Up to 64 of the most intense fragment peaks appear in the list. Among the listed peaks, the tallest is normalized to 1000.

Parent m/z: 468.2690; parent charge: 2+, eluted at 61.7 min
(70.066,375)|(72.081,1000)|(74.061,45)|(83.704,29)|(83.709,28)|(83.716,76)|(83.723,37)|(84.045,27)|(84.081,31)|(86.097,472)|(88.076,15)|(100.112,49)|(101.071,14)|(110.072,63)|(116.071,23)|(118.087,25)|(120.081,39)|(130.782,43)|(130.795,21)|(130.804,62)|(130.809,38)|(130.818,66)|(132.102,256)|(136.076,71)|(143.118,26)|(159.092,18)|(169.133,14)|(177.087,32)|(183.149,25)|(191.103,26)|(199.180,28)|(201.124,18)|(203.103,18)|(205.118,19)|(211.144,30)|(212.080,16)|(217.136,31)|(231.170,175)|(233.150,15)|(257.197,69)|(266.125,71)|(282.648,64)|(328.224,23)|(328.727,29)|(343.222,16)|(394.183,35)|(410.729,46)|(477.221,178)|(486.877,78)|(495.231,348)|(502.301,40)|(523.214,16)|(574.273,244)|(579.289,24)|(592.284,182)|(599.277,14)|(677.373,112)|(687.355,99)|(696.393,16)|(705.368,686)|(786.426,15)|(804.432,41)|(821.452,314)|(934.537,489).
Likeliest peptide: HQGATPLVL (99%)
Elemental formula: C42H70N12O12
Error: -0.2 ppm
Cleavages seen: 6 of 8
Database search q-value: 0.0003
Observed mass: 934.523 Da
Order not fixed by the main ion series: H1-Q2, G3-A4
Peak labels:
(70.066,375) [P immonium]|(72.081,1000) [V immonium]|(74.061,45) [T immonium]|(83.704,29) [unassigned]|(83.709,28) [unassigned]|(83.716,76) [unassigned]|(83.723,37) [unassigned]|(84.045,27) [Q-NH3 immonium]|(84.081,31) [unassigned]|(86.097,472) [L/I immonium]|(88.076,15) [unassigned]|(100.112,49) [unassigned]|(101.071,14) [Q immonium]|(110.072,63) [H immonium]|(116.071,23) [unassigned]|(118.087,25) [unassigned]|(120.081,39) [unassigned]|(130.782,43) [unassigned]|(130.795,21) [unassigned]|(130.804,62) [unassigned]|(130.809,38) [unassigned]|(130.818,66) [unassigned]|(132.102,256) [y1]|(136.076,71) [unassigned]|(143.118,26) [unassigned]|(159.092,18) [unassigned]|(169.133,14) [unassigned]|(177.087,32) [unassigned]|(183.149,25) [internal-PL-CO]|(191.103,26) [unassigned]|(199.180,28) [unassigned]|(201.124,18) [unassigned]|(203.103,18) [unassigned]|(205.118,19) [unassigned]|(211.144,30) [internal-PL]|(212.080,16) [unassigned]|(217.136,31) [unassigned]|(231.170,175) [y2]|(233.150,15) [unassigned]|(257.197,69) [unassigned]|(266.125,71) [b2]|(282.648,64) [unassigned]|(328.224,23) [unassigned]|(328.727,29) [unassigned]|(343.222,16) [unassigned]|(394.183,35) [b4]|(410.729,46) [unassigned]|(477.221,178) [b5-H2O]|(486.877,78) [unassigned]|(495.231,348) [b5]|(502.301,40) [unassigned]|(523.214,16) [unassigned]|(574.273,244) [b6-H2O]|(579.289,24) [unassigned]|(592.284,182) [b6]|(599.277,14) [unassigned]|(677.373,112) [a7]|(687.355,99) [b7-H2O]|(696.393,16) [unassigned]|(705.368,686) [b7]|(786.426,15) [b8-H2O]|(804.432,41) [b8]|(821.452,314) [unassigned]|(934.537,489) [unassigned].

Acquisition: The sample under study is from Homo sapiens. Sample conditions: material: lung tumor tissue; clinical group: non-small cell lung carcinoma; extract: MHC class I immunoprecipitation (W6/32), eluted peptides. No protease digestion was performed before the peptides were measured. Instrument used: orbitrap.